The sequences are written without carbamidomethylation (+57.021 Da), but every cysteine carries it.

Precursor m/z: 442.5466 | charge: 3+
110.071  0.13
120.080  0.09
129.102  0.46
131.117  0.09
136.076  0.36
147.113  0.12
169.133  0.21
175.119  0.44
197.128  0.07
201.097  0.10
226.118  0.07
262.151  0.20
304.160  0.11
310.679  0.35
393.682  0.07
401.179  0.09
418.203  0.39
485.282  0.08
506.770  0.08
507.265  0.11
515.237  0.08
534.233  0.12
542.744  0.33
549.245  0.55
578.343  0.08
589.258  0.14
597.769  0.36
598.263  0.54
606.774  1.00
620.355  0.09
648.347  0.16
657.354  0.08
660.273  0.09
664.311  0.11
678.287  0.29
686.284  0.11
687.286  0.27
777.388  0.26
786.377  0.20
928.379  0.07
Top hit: LQRSYEMNER, probability 99%
Elemental formula: C54H88N18O19S; Theoretical neutral mass: 1324.6194 Da; Share of listed intensity explained: 62%; Neutral mass: 1324.618 Da; Order taken from the database: none
Marked peaks:
- imm Y, 136.076
- y1, 175.119
- y2, 304.160
- y3-NH3, 401.179
- y3, 418.203
- b4, 485.282
- y8-NH3^2+, 534.233
- y8^2+, 542.744
- y4, 549.245
- y9-H2O^2+, 597.769
- y9-NH3^2+, 598.263
- y9^2+, 606.774
- a5, 620.355
- b5, 648.347
- y5-H2O, 660.273
- y5, 678.287
- b6, 777.388
- y7, 928.379

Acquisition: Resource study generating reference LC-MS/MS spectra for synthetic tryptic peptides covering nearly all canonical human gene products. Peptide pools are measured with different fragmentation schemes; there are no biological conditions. The data were collected using HCD fragmentation. The sample consists of synthetic peptides.